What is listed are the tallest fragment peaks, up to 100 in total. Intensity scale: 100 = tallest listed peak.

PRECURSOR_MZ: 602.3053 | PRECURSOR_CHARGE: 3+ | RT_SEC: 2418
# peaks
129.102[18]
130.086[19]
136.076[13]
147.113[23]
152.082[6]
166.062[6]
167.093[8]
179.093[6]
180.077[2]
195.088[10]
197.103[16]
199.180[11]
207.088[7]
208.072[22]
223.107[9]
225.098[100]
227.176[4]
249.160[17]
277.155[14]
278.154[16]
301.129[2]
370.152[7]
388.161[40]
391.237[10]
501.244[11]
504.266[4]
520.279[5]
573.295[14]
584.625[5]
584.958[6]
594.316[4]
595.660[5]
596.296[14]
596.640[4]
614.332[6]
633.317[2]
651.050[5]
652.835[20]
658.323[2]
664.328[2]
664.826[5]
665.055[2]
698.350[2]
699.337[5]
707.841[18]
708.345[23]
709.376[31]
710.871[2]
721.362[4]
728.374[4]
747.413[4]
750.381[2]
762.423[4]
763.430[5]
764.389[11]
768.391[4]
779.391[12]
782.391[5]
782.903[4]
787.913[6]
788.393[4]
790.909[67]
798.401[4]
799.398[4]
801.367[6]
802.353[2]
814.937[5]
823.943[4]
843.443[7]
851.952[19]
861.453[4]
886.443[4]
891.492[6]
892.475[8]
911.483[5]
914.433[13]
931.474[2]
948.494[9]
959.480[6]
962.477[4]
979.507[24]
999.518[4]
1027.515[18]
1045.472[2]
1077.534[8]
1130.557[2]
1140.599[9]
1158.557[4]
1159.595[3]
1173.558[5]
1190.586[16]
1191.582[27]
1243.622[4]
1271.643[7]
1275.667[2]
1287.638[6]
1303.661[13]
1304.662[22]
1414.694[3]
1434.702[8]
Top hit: SHYLLNESNRAELMK
Match confidence: 99%
Other candidates: -
Mods: none
Chemical formula: C77H125N23O25S
Share of listed intensity explained: 63%
Cleavages seen: 13 of 14
From protein: Histone-lysine N-methyltransferase NSD3 (NSD3, Q9BZ95)
Protein's organism: Homo sapiens
Order taken from the database: R10-A11
Fragment assignments:
129.102 y1-H2O
130.086 y1-NH3
136.076 immonium Y
147.113 y1
197.103 a2
199.180 internal-LL-CO
207.088 b2-H2O
225.098 b2
227.176 internal-LL
249.160 internal-YL-CO
277.155 internal-YL
278.154 y2
301.129 internal-HY
370.152 b3-H2O
388.161 b3
391.237 y3
501.244 b4
520.279 y4
573.295 y14+++
596.296 y10++
614.332 b5
652.835 y11++
699.337 b12-NH3++
707.841 b12++
708.345 b12++ 13C
709.376 y12++
728.374 b6
747.413 y6
764.389 b13++
782.391 y13-NH3++
790.909 y13++
843.443 y7-H2O
861.453 y7
931.474 y8-NH3
948.494 y8
1077.534 y9
1173.558 y10-H2O
1191.582 y10
1287.638 y11-NH3
1304.662 y11

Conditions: Source organism: Homo sapiens. Conditions of this sample: strain: U2OS; treatment: hydroxyurea; time: 24 h; extract: His10-SUMO-2 conjugate purification (denaturing). Proteolytic enzyme: trypsin. Ion dissociation was performed by HCD.